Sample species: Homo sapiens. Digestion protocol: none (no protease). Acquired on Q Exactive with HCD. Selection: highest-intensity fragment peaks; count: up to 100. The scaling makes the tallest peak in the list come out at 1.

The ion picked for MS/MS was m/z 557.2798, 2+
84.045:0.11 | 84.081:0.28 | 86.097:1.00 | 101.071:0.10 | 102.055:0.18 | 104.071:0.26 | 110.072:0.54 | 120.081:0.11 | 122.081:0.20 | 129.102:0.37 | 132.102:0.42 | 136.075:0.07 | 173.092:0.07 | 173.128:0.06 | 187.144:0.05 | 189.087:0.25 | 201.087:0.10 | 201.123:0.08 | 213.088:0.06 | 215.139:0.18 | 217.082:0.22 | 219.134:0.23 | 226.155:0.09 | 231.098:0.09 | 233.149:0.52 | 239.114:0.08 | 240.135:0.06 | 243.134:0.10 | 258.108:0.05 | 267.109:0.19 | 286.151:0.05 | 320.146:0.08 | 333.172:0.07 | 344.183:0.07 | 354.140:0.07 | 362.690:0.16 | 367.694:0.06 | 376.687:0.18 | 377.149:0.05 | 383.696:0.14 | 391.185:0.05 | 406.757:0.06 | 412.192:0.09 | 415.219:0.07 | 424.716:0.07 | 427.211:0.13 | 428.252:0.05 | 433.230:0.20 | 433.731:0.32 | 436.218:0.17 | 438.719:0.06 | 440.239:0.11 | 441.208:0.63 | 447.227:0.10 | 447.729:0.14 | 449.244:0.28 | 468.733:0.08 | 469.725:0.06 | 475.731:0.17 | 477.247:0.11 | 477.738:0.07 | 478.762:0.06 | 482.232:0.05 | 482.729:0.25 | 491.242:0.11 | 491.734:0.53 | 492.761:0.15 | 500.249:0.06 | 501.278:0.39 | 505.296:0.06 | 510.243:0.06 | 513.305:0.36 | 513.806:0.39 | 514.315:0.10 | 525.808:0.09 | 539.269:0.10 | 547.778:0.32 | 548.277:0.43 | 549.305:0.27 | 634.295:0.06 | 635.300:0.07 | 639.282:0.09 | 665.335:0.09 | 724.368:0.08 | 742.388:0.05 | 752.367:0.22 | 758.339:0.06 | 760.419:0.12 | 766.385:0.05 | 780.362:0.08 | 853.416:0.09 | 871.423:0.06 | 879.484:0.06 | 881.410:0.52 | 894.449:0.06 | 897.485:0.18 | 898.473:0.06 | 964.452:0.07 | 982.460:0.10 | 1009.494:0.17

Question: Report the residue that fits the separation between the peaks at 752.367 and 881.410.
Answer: Delta = 129.043; match: glutamate (E) (residue mass 129.043).

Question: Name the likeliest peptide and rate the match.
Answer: SEHRELETL
Estimated probability: 99%

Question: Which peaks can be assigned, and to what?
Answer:
imm(E-H2O): 84.05
imm(L/I): 86.10
imm(E): 102.06
imm(H): 110.07
y1: 132.10
a2: 189.09
int(ET-H2O): 213.09
y2-H2O: 215.14
b2: 217.08
int(ET): 231.10
y2: 233.15
int(EH-CO): 239.11
int(EL): 243.13
int(EH): 267.11
int(RE): 286.15
b5²⁺: 320.15
y3-H2O: 344.18
b3: 354.14
b6²⁺: 376.69
y7-H2O²⁺: 440.24
b7²⁺: 441.21
y7²⁺: 449.24
b8-H2O²⁺: 482.73
b8²⁺: 491.73
b4: 510.24
precursor-H2O²⁺: 548.28
b5: 639.28
a6: 724.37
b6: 752.37
y6: 760.42
a7: 853.42
b7: 881.41
y7: 897.49
b8-H2O: 964.45
b8: 982.46
y8-NH3: 1009.49